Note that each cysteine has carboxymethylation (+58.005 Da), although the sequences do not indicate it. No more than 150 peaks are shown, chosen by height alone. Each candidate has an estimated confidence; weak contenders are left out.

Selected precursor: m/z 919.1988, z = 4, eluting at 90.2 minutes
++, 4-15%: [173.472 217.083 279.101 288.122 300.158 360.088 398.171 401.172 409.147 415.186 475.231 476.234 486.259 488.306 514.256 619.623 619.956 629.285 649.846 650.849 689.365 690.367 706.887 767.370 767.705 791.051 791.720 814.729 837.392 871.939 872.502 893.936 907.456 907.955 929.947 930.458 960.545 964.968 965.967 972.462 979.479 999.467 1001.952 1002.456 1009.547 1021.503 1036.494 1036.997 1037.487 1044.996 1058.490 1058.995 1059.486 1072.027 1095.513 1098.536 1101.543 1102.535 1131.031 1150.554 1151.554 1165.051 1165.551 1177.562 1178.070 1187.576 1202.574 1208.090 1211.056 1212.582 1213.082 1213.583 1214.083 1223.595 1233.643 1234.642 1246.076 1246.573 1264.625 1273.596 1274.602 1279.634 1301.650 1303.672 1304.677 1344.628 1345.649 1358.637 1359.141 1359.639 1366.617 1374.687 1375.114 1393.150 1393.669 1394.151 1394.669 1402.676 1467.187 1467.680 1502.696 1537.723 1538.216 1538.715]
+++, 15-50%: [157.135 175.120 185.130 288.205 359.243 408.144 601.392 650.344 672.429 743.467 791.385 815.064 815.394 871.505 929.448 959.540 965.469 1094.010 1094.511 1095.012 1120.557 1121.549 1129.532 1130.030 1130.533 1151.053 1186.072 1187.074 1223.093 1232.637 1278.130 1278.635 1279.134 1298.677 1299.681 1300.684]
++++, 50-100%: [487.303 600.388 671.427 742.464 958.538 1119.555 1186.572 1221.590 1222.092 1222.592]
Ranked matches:
- LADDVDLEQVANETHGHVGADLAALCSEAALQAIR | 0.99
Chemical formula: C154H249N45O57S
Monoisotopic mass: 3672.7690 Da
Precursor error: -0.8 ppm
Share of listed intensity explained: 74%
Bond coverage: 23 of 34
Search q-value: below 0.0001
From protein: Transitional endoplasmic reticulum ATPase (Vcp, Q01853)
Position in protein: 390-424
Species: Mus musculus
Neutral mass: 3672.766 Da
Order taken from the database: L1-A2, L7-Q9, A11-V18, G19-A20
Ion assignments: 1222.09 b24++ M+1, 1119.56 y10, 742.46 y7, 671.43 y6, 1221.59 b24++, 958.54 y9, 600.39 y5, 1186.57 b23++ M+1, 1222.59 b24++ M+2, 487.30 y4, 1120.56 y10 M+1, 1278.64 b25++ M+1, 1186.07 b23++, 1094.51 b21++ M+1, 1187.07 b23++ M+2, 959.54 y9 M+1, 871.51 y8, 743.47 y7 M+1, 1094.01 b21++, 1129.53 b33+++, 359.24 y3, 175.12 y1, 672.43 y6 M+1, 1278.13 b25++, 185.13 b2, 288.21 y2, 1223.09 b24++ M+3, 815.06 b24+++ M+1, 815.39 b24+++ M+2, 1279.13 b25++ M+2, 157.14 a2, 1095.01 b21++ M+2, 601.39 y5 M+1, 1151.05 b22++ M+1, 791.39 b23+++ M+1, 1232.64 y11, 1150.55 b22++, 814.73 b24+++, 791.05 b23+++, 629.29 b6, 415.19 b4, 872.50 y8 M+1, 1187.58 b23++ M+3, 1279.63 b25++ M+3, 1538.22 b30++ M+1, 300.16 b3, 1213.08 b24-NH3++, 1151.55 b22++ M+2, 514.26 b5, 972.46 b18++, 1303.67 y12, 791.72 b23+++ M+2, 1359.64 b26++ M+2, 1233.64 y11 M+1, 486.26 a5, 488.31 y4 M+1, 1037.00 b20++ M+1, 1359.14 b26++ M+1, 1102.54 y10-NH3, 1538.72 b30++ M+2, 1358.64 b26++, 767.71 b22+++ M+1, 1177.56 b23-NH3++, 767.37 b22+++, 1095.51 b21++ M+3, 217.08 int. SE, 1214.08 b24-NH3++ M+2, 1212.58 b24-H2O++, 1036.49 b20++, 1304.68 y12 M+1, 960.55 y9 M+2, 288.12 int. SEA, 999.47 b9, 1213.58 b24-NH3++ M+1, 1178.07 b23-NH3++ M+1, 1537.72 b30++, 1393.15 b27-H2O++, 1234.64 y11 M+2, 1098.54 b10, 1101.54 y10-H2O, 401.17 int. ADDV

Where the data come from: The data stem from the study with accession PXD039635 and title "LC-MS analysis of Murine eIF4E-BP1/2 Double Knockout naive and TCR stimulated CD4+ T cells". Taxonomy: Mus musculus. Proteomes of naive CD4+ T cells from eIF4E-BP1/2 double knockout and wild type mice are compared before and after 48 h TCR stimulation. The design tests the effect of loss of the eIF4E-binding proteins and of T cell stimulation. Recorded for this sample: material: CD4+ T cells. Digestion of the proteins employed trypsin. The mass spectrometer used for acquisition was Orbitrap Fusion.